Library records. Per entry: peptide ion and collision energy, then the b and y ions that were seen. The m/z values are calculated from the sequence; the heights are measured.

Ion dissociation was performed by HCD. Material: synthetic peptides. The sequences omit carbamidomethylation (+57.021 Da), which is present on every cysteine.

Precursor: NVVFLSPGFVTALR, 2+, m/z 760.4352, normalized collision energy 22
175.119, 2.0 [y1]
214.119, 48.7 [b2]
288.203, 1.6 [y2]
313.187, 65.8 [b3]
359.240, 1.7 [y3]
430.753, 2.4 [y8++]
460.255, 34.1 [b4]
474.269, 8.0 [y9++]
530.811, 1.7 [y10++]
559.356, 3.8 [y5]
573.340, 31.3 [b5]
604.345, 4.3 [y11++]
653.880, 26.4 [y12++]
660.372, 30.5 [b6]
703.414, 0.3 [y13++]
706.425, 1.7 [y6]
757.424, 0.8 [b7]
763.446, 3.9 [y7]
814.446, 0.3 [b8]
860.499, 100.0 [y8]
947.531, 88.8 [y9]
961.514, 1.4 [b9]
1060.615, 40.6 [y10]
1161.630, 0.4 [b11]
1207.683, 65.0 [y11]
1232.667, 0.2 [b12]
1306.752, 22.6 [y12]
1345.751, 0.7 [b13]

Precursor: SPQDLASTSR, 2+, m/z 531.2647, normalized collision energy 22
175.119, 5.1 [y1]
185.092, 29.0 [b2]
262.151, 7.8 [y2]
313.151, 8.8 [b3]
317.680, 1.4 [y6++]
363.199, 14.4 [y3]
428.178, 31.9 [b4]
439.222, 60.8 [y8++]
450.231, 60.0 [y4]
487.749, 87.3 [y9++]
521.268, 100.0 [y5]
541.262, 47.9 [b5]
612.299, 24.9 [b6]
634.352, 34.4 [y6]
699.331, 5.1 [b7]
749.379, 62.5 [y7]
800.378, 2.5 [b8]
877.437, 43.8 [y8]
887.411, 2.1 [b9]

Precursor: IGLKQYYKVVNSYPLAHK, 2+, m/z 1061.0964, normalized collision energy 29
284.172, 75.9 [y2]
355.209, 34.1 [y3]
540.350, 47.8 [b5]
565.346, 100.0 [y5]
703.414, 32.4 [b6]
815.441, 21.4 [y7]
866.477, 46.0 [b7]
919.502, 55.0 [y15++]
919.514, 55.0 [b16++]
929.484, 44.3 [y8]
976.044, 32.2 [y16++]
988.044, 55.7 [b17++]
994.572, 25.8 [b8]
1028.552, 66.9 [y9]
1093.641, 36.7 [b9]
1127.621, 57.1 [y10]
1192.709, 30.4 [b10]
1255.716, 41.1 [y11]
1418.779, 55.2 [y12]
1556.847, 48.8 [b13]
1581.842, 39.5 [y13]

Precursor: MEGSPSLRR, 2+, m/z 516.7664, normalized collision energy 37
175.119, 99.0 [y1]
261.090, 59.0 [b2]
314.698, 49.6 [y5++]
318.112, 29.8 [b3]
331.220, 3.0 [y2]
358.214, 15.2 [y6++]
386.725, 100.0 [y7++]
405.144, 9.0 [b4]
444.304, 4.5 [y3]
451.246, 27.6 [y8++]
531.336, 4.1 [y4]
628.389, 30.7 [y5]
715.421, 3.3 [y6]
772.442, 29.1 [y7]
858.414, 14.7 [b8]
901.485, 9.6 [y8]